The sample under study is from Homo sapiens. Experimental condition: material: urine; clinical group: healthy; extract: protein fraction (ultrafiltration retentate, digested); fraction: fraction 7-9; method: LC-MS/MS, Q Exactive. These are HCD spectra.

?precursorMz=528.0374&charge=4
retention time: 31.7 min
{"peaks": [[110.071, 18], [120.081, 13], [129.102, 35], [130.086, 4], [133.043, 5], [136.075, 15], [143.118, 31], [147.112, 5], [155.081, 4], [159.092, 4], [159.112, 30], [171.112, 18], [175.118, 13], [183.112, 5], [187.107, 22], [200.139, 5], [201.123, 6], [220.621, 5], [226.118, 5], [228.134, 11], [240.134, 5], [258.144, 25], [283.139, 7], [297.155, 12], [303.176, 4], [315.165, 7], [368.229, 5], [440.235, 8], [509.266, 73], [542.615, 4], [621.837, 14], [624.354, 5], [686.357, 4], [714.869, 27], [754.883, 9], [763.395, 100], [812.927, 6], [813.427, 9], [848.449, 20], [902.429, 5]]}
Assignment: GGLSVAVPGEIRGYELAHQR (confidence 99%)
Modified residues: none | Molecular formula: C92H149N29O28 | Mass error: +3.7 ppm | Bond coverage: 12 of 19 | Observed mass: 2108.120 Da | Stretches of unproven order: G1-L3, I11-E15, L16-A17
Explained peaks: imm(H) (110.07); imm(Y) (136.08); internal GL-CO (143.12); internal PG (155.08); internal SV-CO (159.11); internal GL (171.11); y1 (175.12); internal LS-H2O (183.11); internal SV (187.11); a3 (200.14); internal LS (201.12); y3^2 (220.62); b3 (228.13); internal GLS-H2O (240.13); internal GLS (258.14); b4-H2O (297.16); y2 (303.18); b4 (315.17); y3 (440.24); y13^3 (509.27); y10^2 (621.84); y5 (624.35); y11^2 (686.36); y12^2 (714.87); y13-NH3^2 (754.88); y13^2 (763.40); y14^2 (812.93); y14^2 isotope (813.43); y15^2 (848.45)